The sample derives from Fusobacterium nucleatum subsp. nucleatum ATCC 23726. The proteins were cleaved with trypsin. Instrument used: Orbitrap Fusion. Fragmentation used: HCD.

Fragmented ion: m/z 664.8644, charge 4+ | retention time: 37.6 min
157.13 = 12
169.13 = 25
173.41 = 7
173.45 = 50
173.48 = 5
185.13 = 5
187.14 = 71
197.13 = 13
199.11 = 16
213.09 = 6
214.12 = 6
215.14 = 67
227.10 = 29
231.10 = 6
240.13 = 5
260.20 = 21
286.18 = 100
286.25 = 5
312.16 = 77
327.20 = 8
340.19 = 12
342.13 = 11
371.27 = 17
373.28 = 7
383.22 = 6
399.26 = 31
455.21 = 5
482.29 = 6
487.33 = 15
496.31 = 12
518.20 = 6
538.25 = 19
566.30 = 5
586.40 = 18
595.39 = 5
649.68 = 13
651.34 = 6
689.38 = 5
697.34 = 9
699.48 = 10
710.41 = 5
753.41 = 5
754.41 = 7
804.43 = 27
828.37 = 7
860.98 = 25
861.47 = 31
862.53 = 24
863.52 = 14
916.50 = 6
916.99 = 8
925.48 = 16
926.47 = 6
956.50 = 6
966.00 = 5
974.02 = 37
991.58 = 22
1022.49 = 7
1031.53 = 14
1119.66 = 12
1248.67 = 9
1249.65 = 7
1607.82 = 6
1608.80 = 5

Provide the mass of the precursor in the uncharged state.
M = (m/z − 1.00728) × 4 = 2655.428 Da.

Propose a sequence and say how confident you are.
1) TLAIPVDPELTEEEKEYIVNILK (prob. 99%)

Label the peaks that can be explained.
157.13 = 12 internal LA-CO
169.13 = 25 ?
173.41 = 7 ?
173.45 = 50 ?
173.48 = 5 ?
185.13 = 5 internal LA
187.14 = 71 y3++
197.13 = 13 b2-H2O
199.11 = 16 internal PE-CO
213.09 = 6 internal DP
214.12 = 6 internal VN
215.14 = 67 b2
227.10 = 29 internal PE
231.10 = 6 internal TE
240.13 = 5 ?
260.20 = 21 y2
286.18 = 100 b3
286.25 = 5 ?
312.16 = 77 internal PVD
327.20 = 8 internal IVN
340.19 = 12 internal PEL
342.13 = 11 internal DPE
371.27 = 17 a4
373.28 = 7 y3
383.22 = 6 ?
399.26 = 31 b4
455.21 = 5 internal DPEL
482.29 = 6 ?
487.33 = 15 y4
496.31 = 12 b5
518.20 = 6 ?
538.25 = 19 internal PVDPE
566.30 = 5 ?
586.40 = 18 y5
595.39 = 5 b6
649.68 = 13 y16+++
651.34 = 6 internal PVDPEL
689.38 = 5 y11++
697.34 = 9 ?
699.48 = 10 y6
710.41 = 5 b7
753.41 = 5 y19+++
754.41 = 7 ?
804.43 = 27 y13++
828.37 = 7 ?
860.98 = 25 y14++
861.47 = 31 y14++ iso1
862.53 = 24 y7
863.52 = 14 ?
916.50 = 6 y15-H2O++
916.99 = 8 y15-NH3++
925.48 = 16 y15++
926.47 = 6 ?
956.50 = 6 ?
966.00 = 5 ?
974.02 = 37 y16++
991.58 = 22 y8
1022.49 = 7 ?
1031.53 = 14 y17++
1119.66 = 12 y9
1248.67 = 9 ?
1249.65 = 7 ?
1607.82 = 6 ?
1608.80 = 5 ?

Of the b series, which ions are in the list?
b2, b3, b4, b5, b6 and b7.

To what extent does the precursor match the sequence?
The m/z calculates to 664.8637, so the error is +1.0 ppm.

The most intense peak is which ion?
The identity of the m/z 286.18 peak is b3: the first 3 residues (TLA), charge 1+.

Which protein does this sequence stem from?
DegT/DnrJ/EryC1/StrS aminotransferase family protein (degT, D5RFH1), residues 377 to 399.